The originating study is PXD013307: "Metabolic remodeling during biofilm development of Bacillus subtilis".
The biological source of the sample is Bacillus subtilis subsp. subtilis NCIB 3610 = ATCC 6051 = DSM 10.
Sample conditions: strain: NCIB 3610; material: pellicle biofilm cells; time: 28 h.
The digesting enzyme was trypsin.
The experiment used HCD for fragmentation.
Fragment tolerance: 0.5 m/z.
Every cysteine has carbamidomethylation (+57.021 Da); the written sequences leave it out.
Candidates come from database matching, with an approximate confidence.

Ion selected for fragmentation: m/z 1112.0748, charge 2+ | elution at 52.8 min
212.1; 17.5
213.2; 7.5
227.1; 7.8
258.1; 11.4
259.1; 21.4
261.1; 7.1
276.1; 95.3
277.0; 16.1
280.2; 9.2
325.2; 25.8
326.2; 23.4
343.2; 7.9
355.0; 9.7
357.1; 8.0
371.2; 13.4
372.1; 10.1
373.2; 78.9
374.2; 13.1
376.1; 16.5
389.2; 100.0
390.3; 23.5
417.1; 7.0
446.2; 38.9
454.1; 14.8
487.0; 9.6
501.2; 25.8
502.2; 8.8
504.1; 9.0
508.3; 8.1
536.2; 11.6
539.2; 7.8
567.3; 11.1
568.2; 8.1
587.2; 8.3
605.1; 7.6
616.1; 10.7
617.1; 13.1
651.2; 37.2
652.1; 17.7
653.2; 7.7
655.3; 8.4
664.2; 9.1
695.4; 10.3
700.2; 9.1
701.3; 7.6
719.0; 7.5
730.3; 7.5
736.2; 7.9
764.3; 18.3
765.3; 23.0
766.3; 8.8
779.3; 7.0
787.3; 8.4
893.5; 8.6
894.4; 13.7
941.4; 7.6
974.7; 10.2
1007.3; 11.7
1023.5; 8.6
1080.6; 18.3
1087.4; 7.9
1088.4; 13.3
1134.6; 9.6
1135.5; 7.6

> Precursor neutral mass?
It is 2222.135 Da, since (m/z − 1.00728) × 2 gives that value.

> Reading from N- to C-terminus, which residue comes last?
Lysine, K.

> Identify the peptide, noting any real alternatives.
M[Oxidation]QLFDLPLDQLQTYKPEK
Probability: 98%

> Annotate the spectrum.
b2-H2O or y2-H2O at 258.1 | y2-NH3 or b2-NH3 at 259.1 | y2 at 276.1 | b3-H2O at 371.2 | y3 at 373.2 | y3 iso1 at 374.2 | b3 at 389.2 | b3 iso1 at 390.3 | y4 at 501.2 | y4 iso1 at 502.2 | a4 at 508.3 | b4 at 536.2 | b5 at 651.2 | b5 iso1 at 652.1 | y5 at 664.2 | y12 2+ at 730.3 | a6 at 736.2 | b6 at 764.3 | y6 at 765.3 | y6 iso1 at 766.3 | y7 at 893.5 | y16 2+ or b16 2+ at 974.7 | y9 at 1134.6 | y9 iso1 at 1135.5

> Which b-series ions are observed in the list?
b3, b4, b5 and b6.

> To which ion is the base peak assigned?
m/z 389.2 is assigned as b3, that is, the first 3 residues (MQL), charge 1+.